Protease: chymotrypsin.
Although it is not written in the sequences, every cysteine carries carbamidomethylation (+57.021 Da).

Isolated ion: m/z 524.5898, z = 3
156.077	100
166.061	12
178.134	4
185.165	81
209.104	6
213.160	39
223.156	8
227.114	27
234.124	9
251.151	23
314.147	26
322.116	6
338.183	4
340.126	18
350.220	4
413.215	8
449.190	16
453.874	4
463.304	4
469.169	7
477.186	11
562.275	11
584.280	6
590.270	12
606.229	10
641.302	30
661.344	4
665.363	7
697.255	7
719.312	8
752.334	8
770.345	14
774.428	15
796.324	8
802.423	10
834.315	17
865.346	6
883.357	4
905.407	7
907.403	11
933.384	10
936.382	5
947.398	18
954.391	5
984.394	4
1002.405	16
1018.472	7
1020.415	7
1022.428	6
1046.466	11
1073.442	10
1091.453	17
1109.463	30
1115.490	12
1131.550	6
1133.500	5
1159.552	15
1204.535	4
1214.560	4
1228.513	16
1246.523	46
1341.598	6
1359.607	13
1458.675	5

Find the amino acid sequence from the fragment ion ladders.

From precursor m/z 524.5898 and charge 3+, the neutral mass comes to 1570.748 Da.

y ions read from the C-terminal end; the starting point is water plus a proton (19.018):
y1 156.077: +137.059 = H
y2 227.114: +71.037 = A
y3 314.147: +87.033 = S
y4 413.215: +99.068 = V
y6 584.280: +171.065 = a gap (could be G + N, in either order)
y7 641.302: +57.022 = G
y8 770.345: +129.043 = E
y9 907.403: +137.058 = H
y10 1022.428: +115.025 = D
y11 1109.463: +87.035 = S
y12 1246.523: +137.060 = H
y13 1359.607: +113.084 = L/I
y14 1458.675: +99.068 = V
Whole peptide (MH+) minus the last y ion: 113.08 = L/I

b series from the N-terminal end, starting value H+ (1.007):
b2 213.160: +212.153 = a gap (could be L/I + V, in either order)
b4 463.304: +250.144 = a gap (could be H + L/I, in either order)
b6 665.363: +202.059 = a gap (could be A + M, or D + S, in either order)
b7 802.423: +137.060 = H
b? 1159.552: +357.129 = an unread stretch

These steps get as far as LVLHSDHEG[gap 171.065]VSAH, leaving the gaps open. L is written for L/I.

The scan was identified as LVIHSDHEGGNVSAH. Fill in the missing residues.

GN accounts for the 171.065 gap (calc. 171.064).
Peptide mass: 1570.749 Da (calculated).

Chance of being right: 0.99
Assignments: y1 = 156.077, a2 = 185.165, y12 = 1246.523, b2 = 213.160, y7 = 641.302, y11 = 1109.463, y2 = 227.114, y3 = 314.147, int. IH = 251.151, int. HSD = 340.126, y11-H2O = 1091.453, y12-H2O = 1228.513, b11 = 1159.552, a7 = 774.428, y8 = 770.345, y13 = 1359.607, y9 = 907.403, int. HSDH = 477.186, b7 = 802.423, y8-H2O = 752.334, y4 = 413.215, int. IH-CO = 223.156, int. SDHE = 469.169, b6 = 665.363, int. HSD-H2O = 322.116, y13-H2O = 1341.598, y6 = 584.280, y10 = 1022.428, y2-H2O = 209.104, a11 = 1131.550, y14 = 1458.675, y13+++ = 453.874, int. IHS = 338.183, b4 = 463.304, int. VIH = 350.220